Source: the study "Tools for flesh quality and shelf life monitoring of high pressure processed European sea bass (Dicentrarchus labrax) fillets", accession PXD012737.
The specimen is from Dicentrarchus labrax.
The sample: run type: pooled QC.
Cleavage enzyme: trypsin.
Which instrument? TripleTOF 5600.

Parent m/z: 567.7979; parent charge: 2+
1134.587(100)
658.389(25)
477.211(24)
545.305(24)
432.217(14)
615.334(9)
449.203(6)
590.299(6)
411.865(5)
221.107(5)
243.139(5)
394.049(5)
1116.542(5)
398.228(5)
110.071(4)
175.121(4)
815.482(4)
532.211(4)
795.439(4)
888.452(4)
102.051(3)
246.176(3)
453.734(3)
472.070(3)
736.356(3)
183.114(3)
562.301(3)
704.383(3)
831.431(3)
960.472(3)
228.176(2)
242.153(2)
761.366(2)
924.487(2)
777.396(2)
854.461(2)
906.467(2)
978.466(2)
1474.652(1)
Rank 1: [-17.0265]-QVEHLIQER
ID confidence: firm
Mods: cyclisation to pyroglutamate on the N-terminus | Precursor mass error: -1.5 ppm | Explained intensity: 73% | Precursor neutral mass: 1133.581 Da
Ions assigned: 110.071 (imm. H), 175.121 (y1+), 183.114 (a2+), 398.228 (y6++), 432.217 (y3+), 453.734 (y7-H2O++), 477.211 (b4+), 545.305 (y4+), 562.301 (a5+), 590.299 (b5+), 658.389 (y5+), 795.439 (y6+), 831.431 (b7+), 906.467 (y7-H2O+), 924.487 (y7+), 960.472 (b8+), 1134.587 (parent+)